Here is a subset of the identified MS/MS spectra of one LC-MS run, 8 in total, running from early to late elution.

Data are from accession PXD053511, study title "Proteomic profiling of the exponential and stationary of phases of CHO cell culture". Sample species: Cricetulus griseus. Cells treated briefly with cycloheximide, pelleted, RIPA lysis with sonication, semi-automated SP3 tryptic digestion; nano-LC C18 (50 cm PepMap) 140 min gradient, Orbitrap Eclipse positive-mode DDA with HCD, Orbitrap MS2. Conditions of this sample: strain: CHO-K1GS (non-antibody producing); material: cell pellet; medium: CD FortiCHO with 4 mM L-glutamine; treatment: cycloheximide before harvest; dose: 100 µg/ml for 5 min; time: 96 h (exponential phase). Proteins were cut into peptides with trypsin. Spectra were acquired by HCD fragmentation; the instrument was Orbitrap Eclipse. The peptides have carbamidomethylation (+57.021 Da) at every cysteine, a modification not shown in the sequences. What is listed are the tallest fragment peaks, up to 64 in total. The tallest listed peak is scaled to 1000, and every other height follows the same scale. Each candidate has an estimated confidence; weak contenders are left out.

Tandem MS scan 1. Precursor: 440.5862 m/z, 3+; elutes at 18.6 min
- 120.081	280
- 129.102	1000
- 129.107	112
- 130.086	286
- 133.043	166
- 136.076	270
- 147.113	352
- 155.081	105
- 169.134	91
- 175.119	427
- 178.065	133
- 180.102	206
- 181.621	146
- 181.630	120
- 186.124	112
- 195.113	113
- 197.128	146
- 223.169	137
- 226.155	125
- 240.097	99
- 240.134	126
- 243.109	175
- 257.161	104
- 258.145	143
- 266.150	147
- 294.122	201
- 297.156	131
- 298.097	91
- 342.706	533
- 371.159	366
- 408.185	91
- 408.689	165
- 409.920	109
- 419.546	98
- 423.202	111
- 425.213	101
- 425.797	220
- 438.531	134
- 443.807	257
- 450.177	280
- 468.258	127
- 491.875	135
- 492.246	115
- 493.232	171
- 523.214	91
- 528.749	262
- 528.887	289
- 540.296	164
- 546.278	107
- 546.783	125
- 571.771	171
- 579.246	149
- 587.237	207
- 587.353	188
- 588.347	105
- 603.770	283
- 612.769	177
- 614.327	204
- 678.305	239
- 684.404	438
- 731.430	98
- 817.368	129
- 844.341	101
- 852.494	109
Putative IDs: {"NQKPPAPAQQLK": 0.90}
Matched peaks: 129.102: y1-H2O; 130.086: y1-NH3; 147.113: y1; 243.109: b2; 342.706: y6 2+; 468.258: b4; 587.353: y5; 684.404: y6; 852.494: y8

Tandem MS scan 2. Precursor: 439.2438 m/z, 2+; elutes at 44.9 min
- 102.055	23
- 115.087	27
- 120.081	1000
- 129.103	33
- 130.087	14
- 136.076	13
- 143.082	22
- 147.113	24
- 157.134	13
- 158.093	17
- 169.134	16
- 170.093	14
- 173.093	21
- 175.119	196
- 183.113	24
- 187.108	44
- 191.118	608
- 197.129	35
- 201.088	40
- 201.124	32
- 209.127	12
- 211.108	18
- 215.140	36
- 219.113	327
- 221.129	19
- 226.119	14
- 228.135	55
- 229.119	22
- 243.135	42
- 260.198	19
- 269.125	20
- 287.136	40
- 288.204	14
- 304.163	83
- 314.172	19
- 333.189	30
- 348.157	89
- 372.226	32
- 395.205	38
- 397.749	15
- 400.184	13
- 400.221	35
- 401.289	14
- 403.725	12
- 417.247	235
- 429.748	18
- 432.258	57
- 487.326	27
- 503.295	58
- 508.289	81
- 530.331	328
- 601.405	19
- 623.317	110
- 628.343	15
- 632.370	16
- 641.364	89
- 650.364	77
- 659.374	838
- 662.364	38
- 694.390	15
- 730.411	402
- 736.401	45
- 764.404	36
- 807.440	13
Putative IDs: {"FAEIIER": 0.99}
Matched peaks: 102.055: immonium E; 120.081: immonium F; 158.093: y1-NH3; 173.093: int. AE-CO; 175.119: y1; 191.118: a2; 201.088: int. AE; 215.140: int. EI-CO; 219.113: b2; 243.135: int. EI; 287.136: y2-NH3; 304.163: y2; 314.172: int. AEI; 348.157: b3; 400.221: y3-NH3; 417.247: y3; 530.331: y4; 641.364: y5-H2O; 659.374: y5; 730.411: y6
Further peaks fit a co-eluting peptide: AAIDIGYR (2+), giving 143.082: b2; 395.205: y3; 508.289: y4; 623.317: y5; 736.401: y6; 807.440: y7

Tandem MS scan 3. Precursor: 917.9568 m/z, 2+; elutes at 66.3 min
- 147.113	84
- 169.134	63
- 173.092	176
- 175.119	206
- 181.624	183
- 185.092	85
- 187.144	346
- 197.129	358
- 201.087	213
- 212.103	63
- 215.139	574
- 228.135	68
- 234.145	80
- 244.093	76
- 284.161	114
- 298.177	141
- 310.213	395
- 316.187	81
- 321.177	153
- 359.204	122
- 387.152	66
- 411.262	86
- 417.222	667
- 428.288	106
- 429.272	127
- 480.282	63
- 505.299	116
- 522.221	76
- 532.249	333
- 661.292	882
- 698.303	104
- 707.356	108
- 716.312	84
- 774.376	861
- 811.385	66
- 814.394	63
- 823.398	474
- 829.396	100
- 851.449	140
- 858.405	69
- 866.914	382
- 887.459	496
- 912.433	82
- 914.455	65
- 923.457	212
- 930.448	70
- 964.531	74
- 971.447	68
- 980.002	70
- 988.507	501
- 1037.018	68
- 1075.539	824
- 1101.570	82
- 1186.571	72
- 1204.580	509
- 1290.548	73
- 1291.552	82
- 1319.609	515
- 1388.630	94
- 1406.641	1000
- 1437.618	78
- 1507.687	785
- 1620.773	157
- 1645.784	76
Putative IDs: {"LTLTSDESTLIEDGNAR": 0.99}
Matched peaks: 175.119: y1; 187.144: a2; 197.129: b2-H2O; 215.139: b2; 298.177: int. TLT-H2O; 310.213: b3-H2O; 316.187: int. TLT; 411.262: b4-H2O; 417.222: y4; 429.272: b4; 532.249: y5; 661.292: y6; 774.376: y7; 829.396: b8-H2O; 887.459: y8; 930.448: b9-H2O; 988.507: y9; 1075.539: y10; 1186.571: y11-H2O; 1204.580: y11; 1319.609: y12; 1388.630: y13-H2O; 1406.641: y13; 1507.687: y14; 1620.773: y15

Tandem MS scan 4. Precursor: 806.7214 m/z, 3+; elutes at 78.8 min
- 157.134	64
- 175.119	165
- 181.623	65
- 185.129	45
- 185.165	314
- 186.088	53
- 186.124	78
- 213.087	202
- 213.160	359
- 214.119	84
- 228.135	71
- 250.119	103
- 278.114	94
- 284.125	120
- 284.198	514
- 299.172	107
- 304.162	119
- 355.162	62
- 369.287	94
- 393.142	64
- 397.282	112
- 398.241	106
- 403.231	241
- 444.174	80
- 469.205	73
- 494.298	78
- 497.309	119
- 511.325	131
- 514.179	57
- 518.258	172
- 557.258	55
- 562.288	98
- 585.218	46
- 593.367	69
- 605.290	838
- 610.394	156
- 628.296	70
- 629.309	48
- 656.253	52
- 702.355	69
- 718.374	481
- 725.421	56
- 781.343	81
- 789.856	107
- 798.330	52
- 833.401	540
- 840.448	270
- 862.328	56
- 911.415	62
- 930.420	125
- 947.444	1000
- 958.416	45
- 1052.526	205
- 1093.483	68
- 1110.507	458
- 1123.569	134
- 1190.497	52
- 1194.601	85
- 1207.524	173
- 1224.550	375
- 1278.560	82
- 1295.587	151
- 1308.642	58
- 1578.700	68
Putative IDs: {"VIAINVDDPDAANYNDISDVER": 0.99}
Matched peaks: 157.134: int. IA-CO; 175.119: y1; 185.129: int. IA; 185.165: a2; 186.088: int. AN; 186.124: int. NV-CO; 213.087: int. DP; 213.160: b2; 214.119: int. NV; 228.135: int. IN; 250.119: int. NY-CO; 278.114: int. NY; 284.125: int. PDA; 284.198: b3; 299.172: int. AIN; 304.162: y2; 355.162: int. PDAA; 369.287: a4; 393.142: int. YND; 397.282: b4; 398.241: int. AINV; 403.231: y3; 444.174: int. NVDD; 469.205: int. PDAAN; 494.298: b5-NH3; 511.325: b5; 518.258: y4; 593.367: b6-NH3; 605.290: y5; 610.394: b6; 718.374: y6; 725.421: b7; 781.343: y14-NH3 2+; 789.856: y14 2+; 833.401: y7; 840.448: b8; 930.420: y8-NH3; 947.444: y8; 1052.526: b10; 1093.483: y9-NH3; 1110.507: y9; 1123.569: b11; 1194.601: b12; 1207.524: y10-NH3; 1224.550: y10; 1278.560: y11-NH3; 1295.587: y11; 1308.642: b13; 1578.700: y14

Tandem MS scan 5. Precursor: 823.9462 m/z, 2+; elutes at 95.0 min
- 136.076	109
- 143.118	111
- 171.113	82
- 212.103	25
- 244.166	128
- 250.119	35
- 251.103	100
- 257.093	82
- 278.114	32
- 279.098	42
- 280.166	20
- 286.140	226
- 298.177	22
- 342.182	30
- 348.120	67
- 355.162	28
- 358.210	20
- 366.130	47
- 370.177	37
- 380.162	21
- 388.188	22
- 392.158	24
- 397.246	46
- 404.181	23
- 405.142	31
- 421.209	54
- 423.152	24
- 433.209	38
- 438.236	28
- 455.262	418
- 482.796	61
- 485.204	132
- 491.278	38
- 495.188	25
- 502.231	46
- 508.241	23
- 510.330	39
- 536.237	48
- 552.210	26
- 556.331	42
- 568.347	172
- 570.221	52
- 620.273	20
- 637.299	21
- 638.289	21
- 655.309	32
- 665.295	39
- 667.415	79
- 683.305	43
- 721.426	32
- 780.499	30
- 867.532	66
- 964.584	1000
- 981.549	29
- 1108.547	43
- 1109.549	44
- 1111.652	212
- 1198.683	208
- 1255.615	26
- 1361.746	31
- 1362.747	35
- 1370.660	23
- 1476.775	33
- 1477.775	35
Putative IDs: {"GIDYSFPSLVLPNPK": 0.99}
Matched peaks: 136.076: immonium Y; 143.118: a2; 171.113: b2; 212.103: int. PN; 244.166: y2; 251.103: int. YS; 279.098: int. DY; 280.166: int. PSL-H2O; 286.140: b3; 298.177: int. PSL; 348.120: int. DYS-H2O; 358.210: y3; 366.130: int. DYS; 397.246: int. PSLV; 438.236: y4-NH3; 455.262: y4; 482.796: y9 2+; 508.241: a5; 510.330: int. PSLVL; 536.237: b5; 556.331: y10 2+; 568.347: y5; 655.309: a6; 665.295: b6-H2O; 667.415: y6; 683.305: b6; 780.499: y7; 867.532: y8; 964.584: y9; 1111.652: y10; 1198.683: y11; 1361.746: y12; 1362.747: y12 isotope; 1476.775: y13; 1477.775: y13 isotope

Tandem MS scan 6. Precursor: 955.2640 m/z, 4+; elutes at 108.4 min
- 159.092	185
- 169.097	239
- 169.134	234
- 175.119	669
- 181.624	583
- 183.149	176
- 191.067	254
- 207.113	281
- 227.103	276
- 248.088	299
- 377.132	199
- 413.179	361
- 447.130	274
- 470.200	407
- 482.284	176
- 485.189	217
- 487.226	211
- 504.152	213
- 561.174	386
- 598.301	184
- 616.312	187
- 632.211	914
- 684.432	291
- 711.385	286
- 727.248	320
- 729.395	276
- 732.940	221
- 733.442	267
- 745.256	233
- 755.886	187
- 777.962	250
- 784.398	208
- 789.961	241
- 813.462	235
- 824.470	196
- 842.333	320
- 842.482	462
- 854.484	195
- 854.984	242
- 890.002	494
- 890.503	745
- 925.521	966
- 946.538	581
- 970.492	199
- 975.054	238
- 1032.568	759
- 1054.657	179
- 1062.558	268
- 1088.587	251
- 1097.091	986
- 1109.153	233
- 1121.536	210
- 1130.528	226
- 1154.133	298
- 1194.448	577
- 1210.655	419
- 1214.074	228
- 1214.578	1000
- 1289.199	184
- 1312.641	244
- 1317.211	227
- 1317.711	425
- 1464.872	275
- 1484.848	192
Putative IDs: {"SFQGPVLIGSAQGGVNIEDVAAENPEAILKEPVDIIK": 0.90}
Matched peaks: 207.113: a2; 598.301: b6-H2O; 616.312: b6; 684.432: y6; 711.385: b7-H2O; 729.395: b7; 732.940: y13 2+; 733.442: y13 2+ isotope; 789.961: y14 2+; 824.470: b8-H2O; 842.482: b8; 854.484: y15 2+; 854.984: y15 2+ isotope; 890.002: y16 2+; 890.503: y16 2+ isotope; 925.521: y17 2+; 975.054: y18 2+; 1032.568: y19 2+; 1054.657: y9; 1088.587: y20-NH3 2+; 1097.091: y20 2+; 1210.655: y22 2+; 1317.211: y25 2+; 1317.711: y25 2+ isotope; 1464.872: y13

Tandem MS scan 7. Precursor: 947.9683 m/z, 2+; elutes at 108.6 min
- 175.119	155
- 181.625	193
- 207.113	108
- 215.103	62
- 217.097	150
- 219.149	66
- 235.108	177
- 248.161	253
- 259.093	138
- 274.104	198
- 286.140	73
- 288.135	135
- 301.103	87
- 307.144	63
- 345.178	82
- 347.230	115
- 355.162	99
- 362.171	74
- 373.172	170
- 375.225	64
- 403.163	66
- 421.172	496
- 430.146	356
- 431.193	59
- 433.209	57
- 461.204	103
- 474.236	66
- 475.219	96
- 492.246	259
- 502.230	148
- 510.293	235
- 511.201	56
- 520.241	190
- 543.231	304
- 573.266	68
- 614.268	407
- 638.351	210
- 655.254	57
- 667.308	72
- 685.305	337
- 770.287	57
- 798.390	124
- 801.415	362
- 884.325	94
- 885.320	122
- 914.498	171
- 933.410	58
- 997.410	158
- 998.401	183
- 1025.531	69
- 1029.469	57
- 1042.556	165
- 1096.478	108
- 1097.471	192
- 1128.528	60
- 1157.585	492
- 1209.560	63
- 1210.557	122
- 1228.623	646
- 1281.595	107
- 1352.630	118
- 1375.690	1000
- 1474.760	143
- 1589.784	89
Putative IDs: {"FSADVFADQLYQYVTK": 0.99}
Matched peaks: 207.113: a2; 215.103: int. DV; 217.097: b2-H2O; 235.108: b2; 248.161: y2; 274.104: int. SAD; 286.140: int. ADV; 288.135: b3-H2O; 347.230: y3; 362.171: int. DVF; 373.172: int. SADV; 403.163: b4-H2O; 421.172: b4; 433.209: int. ADVF; 492.246: a5; 502.230: b5-H2O; 510.293: y4; 520.241: b5; 638.351: y5; 667.308: b6; 801.415: y6; 914.498: y7; 1025.531: y8-NH3; 1042.556: y8; 1157.585: y9; 1228.623: y10; 1375.690: y11; 1474.760: y12; 1589.784: y13

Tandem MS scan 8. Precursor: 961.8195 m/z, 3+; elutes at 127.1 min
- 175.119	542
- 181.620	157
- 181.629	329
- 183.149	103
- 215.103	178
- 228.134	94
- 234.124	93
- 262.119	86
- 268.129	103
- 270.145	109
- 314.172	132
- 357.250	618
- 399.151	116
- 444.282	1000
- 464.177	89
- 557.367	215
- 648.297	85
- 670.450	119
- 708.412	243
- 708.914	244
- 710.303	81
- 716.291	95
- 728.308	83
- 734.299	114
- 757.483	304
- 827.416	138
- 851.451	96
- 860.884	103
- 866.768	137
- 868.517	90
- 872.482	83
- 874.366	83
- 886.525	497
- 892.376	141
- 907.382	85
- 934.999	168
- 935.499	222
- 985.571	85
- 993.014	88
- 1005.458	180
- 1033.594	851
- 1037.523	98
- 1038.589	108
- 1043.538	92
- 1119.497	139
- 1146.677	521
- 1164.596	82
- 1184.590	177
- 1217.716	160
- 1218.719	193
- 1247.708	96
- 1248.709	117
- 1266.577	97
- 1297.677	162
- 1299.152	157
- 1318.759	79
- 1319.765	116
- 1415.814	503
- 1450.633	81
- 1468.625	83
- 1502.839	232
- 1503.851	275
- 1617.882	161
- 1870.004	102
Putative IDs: {"VDVSDSMSALNFDSPTALFESLISPIK": 0.99}
Matched peaks: 215.103: b2; 228.134: int. LN; 234.124: int. NF-CO; 262.119: int. NF; 270.145: int. PTA; 314.172: b3; 357.250: y3; 444.282: y4; 464.177: int. NFDS; 557.367: y5; 670.450: y6; 708.412: y13 2+; 708.914: y13 2+ isotope; 716.291: b7-H2O; 734.299: b7; 757.483: y7; 868.517: y8-H2O; 874.366: b9-H2O; 886.525: y8; 892.376: b9; 1005.458: b10; 1033.594: y9; 1119.497: b11; 1146.677: y10; 1217.716: y11; 1218.719: y11 isotope; 1266.577: b12; 1318.759: y12; 1319.765: y12 isotope; 1415.814: y13; 1468.625: b14; 1502.839: y14; 1503.851: y14 isotope; 1617.882: y15